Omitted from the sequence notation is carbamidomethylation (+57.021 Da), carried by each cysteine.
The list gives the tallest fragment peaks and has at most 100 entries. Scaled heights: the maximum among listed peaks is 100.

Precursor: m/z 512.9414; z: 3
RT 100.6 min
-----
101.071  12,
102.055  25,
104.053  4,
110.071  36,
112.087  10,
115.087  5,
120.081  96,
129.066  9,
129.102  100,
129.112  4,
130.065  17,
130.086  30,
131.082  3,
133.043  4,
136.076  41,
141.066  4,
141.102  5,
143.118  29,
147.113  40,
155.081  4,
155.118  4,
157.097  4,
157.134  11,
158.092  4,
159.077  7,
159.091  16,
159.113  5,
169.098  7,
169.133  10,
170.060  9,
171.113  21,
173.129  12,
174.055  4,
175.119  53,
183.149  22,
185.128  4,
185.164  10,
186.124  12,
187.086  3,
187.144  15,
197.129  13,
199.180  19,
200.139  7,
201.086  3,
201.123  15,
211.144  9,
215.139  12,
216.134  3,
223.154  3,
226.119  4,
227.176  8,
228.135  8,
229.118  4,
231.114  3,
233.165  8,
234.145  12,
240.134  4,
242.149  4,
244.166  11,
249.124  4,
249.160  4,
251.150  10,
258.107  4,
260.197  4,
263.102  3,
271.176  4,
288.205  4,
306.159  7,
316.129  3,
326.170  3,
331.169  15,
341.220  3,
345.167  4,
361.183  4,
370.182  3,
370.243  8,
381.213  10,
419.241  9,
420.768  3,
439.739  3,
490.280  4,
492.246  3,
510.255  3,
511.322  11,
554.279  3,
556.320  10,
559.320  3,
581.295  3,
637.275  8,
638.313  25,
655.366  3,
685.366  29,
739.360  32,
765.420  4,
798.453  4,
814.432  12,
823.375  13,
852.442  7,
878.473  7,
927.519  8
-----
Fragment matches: {"147.113": "y1", "234.145": "y2", "381.213": "y3", "510.255": "y4", "581.295": "y5", "638.313": "y6", "739.360": "y7", "370.182": "y7^2+", "852.442": "y8", "200.139": "b2", "271.176": "b3", "370.243": "b4", "556.320": "b5", "685.366": "b6", "798.453": "b7", "129.102": "y1-H2O", "130.086": "y1-NH3", "216.134": "y2-H2O", "492.246": "y4-H2O", "361.183": "y7-H2O^2+", "242.149": "int(AAV)", "258.107": "int(GAE)", "102.055": "immonium E", "120.081": "immonium F", "159.091": "immonium W"}
Proposed sequence: KAAVWEITGAEFSK
Estimated probability: 99%
PTMs: none
Elemental formula: C71H109N17O21
Intensity explained: 41%
Cleavages seen: 12 of 13
Taxon: Homo sapiens
Observed mass: 1535.802 Da
Order taken from the database: K1-A2

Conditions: The sample originates from Homo sapiens. Cleavage enzyme: trypsin. Fragmentation method: HCD.